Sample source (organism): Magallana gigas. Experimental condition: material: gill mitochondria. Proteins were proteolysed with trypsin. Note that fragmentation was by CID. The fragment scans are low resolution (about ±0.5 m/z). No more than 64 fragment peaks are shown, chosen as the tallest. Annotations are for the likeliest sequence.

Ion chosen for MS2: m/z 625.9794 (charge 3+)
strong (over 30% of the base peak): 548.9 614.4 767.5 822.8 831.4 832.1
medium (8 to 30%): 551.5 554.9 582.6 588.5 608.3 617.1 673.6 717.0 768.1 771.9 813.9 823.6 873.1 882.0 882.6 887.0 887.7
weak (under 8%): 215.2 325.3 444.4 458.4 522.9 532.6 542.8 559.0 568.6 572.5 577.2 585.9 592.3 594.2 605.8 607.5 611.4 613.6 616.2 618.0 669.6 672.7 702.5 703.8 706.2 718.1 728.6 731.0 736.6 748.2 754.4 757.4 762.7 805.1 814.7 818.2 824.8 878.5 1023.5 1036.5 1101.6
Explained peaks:
- 215.2: b2
- 444.4: b4
- 522.9: y8 2+
- 548.9: y14-H2O 3+
- 551.5: y9 2+
- 554.9: y14 3+
- 572.5: y4
- 588.5: y15 3+
- 608.3: y10 2+
- 673.6: y11 2+
- 717.0: y12 2+
- 757.4: b7-H2O
- 767.5: y13 2+
- 831.4: y14 2+
- 873.1: y15-H2O 2+
- 882.0: y15 2+
- 1101.6: y9
Ranked matches:
#1 ITQTSMLGELDDHFLR, 0.99
Mods: none; Monoisotopic mass: 1874.9196 Da; Backbone bonds with an ion: 9 of 15; Order taken from the database: E9-D12, H13-R16